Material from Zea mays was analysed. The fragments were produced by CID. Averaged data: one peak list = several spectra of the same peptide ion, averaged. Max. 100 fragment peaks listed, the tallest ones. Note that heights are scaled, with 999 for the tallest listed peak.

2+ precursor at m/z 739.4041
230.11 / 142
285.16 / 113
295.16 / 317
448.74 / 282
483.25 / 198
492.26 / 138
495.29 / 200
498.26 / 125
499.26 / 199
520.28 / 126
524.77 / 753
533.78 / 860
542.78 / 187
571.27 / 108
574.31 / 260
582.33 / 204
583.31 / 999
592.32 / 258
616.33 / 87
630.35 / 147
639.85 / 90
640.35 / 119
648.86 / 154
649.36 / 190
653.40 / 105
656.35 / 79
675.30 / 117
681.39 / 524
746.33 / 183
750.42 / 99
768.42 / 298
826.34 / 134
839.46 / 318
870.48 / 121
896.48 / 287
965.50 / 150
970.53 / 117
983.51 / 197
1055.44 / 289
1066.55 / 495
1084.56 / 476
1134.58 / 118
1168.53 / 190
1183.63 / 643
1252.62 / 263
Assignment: RQPLSVSAGSTVLY
Conf.: 99%
Mods: none
Chemical formula: C65H108N18O21
Theoretical neutral mass: 1476.7936 Da
Intensity explained: 69%
Order not fixed by the main ion series: R1-Q2, P3-L4
What each peak is: {"b2": 285.16, "y2": 295.16, "b9^2": 448.74, "b10-18^2": 483.25, "b10^2": 492.26, "b4": 495.29, "b11-18^2": 533.78, "b11^2": 542.78, "b5": 582.33, "b12-18^2": 583.31, "b12^2": 592.32, "b13-18^2": 639.85, "b13-17^2": 640.35, "b13^2": 648.86, "b13^2 iso1": 649.36, "a6": 653.40, "b6": 681.39, "b7-18": 750.42, "b7": 768.42, "b8": 839.46, "b9": 896.48, "b10-18": 965.50, "b10": 983.51, "b11-18": 1066.55, "b11": 1084.56, "b12": 1183.63}